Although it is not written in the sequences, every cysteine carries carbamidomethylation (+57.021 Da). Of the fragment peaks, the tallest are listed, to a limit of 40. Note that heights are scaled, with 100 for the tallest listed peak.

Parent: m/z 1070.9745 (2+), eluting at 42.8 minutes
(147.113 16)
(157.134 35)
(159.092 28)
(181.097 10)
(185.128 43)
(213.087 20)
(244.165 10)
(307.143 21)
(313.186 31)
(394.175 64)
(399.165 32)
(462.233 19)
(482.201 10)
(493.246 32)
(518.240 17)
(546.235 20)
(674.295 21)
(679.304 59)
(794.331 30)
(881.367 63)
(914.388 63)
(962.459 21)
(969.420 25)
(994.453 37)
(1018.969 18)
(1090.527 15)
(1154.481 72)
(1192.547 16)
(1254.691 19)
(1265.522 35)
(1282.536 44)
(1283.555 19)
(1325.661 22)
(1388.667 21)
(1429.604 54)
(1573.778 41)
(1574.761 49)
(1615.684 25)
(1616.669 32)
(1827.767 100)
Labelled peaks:
y1	147.113
y2	307.143
y3	394.175
y4	493.246
y6	679.304
y7	794.331
y8	881.367
y9	994.453
y10	1154.481
y11	1282.536
y12	1429.604
y13	1615.684
y15	1827.767
y15(2+)	914.388
b2	185.128
b3	313.186
y11-17	1265.522
y16-18(2+)	969.420
a2	157.134
PD internal	213.087
PDW internal	399.165
PDWF internal	546.235
PDWFQ internal	674.295
imm W	159.092
Potential peptides: {"ALQPDWFQCLSDGEVSCK as its M+1 isotope": "probable"}
Theoretical neutral mass: 2138.9401 Da
Bonds covered: 14 of 17
Observed mass: 2139.934 Da (M+1 peak)

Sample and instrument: The analysed material came from Homo sapiens. Recorded for this sample: run type: fraction series; strain: Hep3B; material: cells; health: hepatocellular carcinoma; method: Q Exactive, data-dependent LC-MS/MS; fraction: fraction 9. Fragmentation = HCD.